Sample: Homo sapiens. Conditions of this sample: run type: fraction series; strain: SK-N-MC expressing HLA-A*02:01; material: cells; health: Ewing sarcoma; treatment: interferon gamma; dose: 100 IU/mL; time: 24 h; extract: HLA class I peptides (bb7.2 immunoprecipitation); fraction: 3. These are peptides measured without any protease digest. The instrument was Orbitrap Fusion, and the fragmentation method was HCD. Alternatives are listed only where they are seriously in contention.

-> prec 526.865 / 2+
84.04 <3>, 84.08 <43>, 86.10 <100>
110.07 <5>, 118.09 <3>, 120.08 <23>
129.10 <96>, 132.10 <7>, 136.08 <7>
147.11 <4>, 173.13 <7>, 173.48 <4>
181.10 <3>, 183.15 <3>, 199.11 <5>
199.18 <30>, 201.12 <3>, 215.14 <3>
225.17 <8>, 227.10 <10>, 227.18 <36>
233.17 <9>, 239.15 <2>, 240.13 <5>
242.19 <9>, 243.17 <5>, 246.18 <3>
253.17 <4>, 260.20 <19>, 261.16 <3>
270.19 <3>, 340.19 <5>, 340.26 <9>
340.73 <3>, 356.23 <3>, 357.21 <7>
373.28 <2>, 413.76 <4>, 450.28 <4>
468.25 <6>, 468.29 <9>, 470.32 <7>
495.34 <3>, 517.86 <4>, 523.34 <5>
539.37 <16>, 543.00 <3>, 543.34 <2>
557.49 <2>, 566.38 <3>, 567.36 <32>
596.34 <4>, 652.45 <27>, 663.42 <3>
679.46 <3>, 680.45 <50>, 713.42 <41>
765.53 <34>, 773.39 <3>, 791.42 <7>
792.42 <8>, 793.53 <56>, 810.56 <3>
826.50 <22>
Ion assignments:
mz,ion
132.10,y1 +L
260.20,y2 +K
373.28,y3 +L
270.19,b2 +RL
468.29,b4 +PT
567.36,b5 +V
680.45,b6 +L
340.73,b6^2
793.53,b7 +L
242.19,y2-18
243.17,y2-17
253.17,b2-17
450.28,b4-18
663.42,b6-17
539.37,a5
652.45,a6
765.53,a7
517.86,precursor-18^2
84.08,immonium K-17
86.10,immonium L/I
Peptide: RLPTVLLKL
Match probability: 0.99
Modifications: none | Elemental formula: C50H93N13O11 | Bonds covered: 6 of 8 | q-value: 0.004 | Neutral mass: 1051.715 Da | Order not shown by the fragments: R1-L2, P3-T4